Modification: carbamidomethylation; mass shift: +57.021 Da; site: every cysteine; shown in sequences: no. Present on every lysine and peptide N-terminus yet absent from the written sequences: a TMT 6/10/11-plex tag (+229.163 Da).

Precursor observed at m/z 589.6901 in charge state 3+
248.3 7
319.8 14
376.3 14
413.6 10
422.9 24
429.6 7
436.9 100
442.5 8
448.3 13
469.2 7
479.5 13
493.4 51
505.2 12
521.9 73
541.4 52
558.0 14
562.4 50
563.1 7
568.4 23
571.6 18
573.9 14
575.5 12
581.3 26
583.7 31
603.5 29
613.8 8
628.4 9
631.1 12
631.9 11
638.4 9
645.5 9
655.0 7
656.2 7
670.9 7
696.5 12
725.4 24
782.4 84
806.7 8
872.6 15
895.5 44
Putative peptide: IVVPPHLGYGEK
Confidence: secure, 99%
Could also be: -
Intensity explained: 73%
Cleavages seen: 9 of 11
Organism: Mus musculus
Residues the ladder does not order: I1-V2, P5-H6
Annotation: 436.9 is b6++, 782.4 is y5, 521.9 is b8++, 541.4 is b3, 493.4 is b7++, 562.4 is y3, 895.5 is y6, 583.7 is p-H2O+++, 603.5 is b9++, 725.4 is y4, 872.6 is b6, 376.3 is y1, 319.8 is b4++, 448.3 is y6++, 696.5 is b11++, 505.2 is y2, 631.9 is b10++, 638.4 is b4, 613.8 is y9++, 442.5 is b2

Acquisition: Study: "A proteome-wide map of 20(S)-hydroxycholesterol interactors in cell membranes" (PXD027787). Origin (species): Mus musculus. Sample details: strain: NIH3T3; material: cell lysate; extract: biotinylated 20(S)-hydroxycholesterol probe pulldown; method: TMT6plex labelling, real-time search. Proteins were proteolysed with trypsin. Fragmentation used: CID. Expect fragment mass errors of up to 0.5 m/z.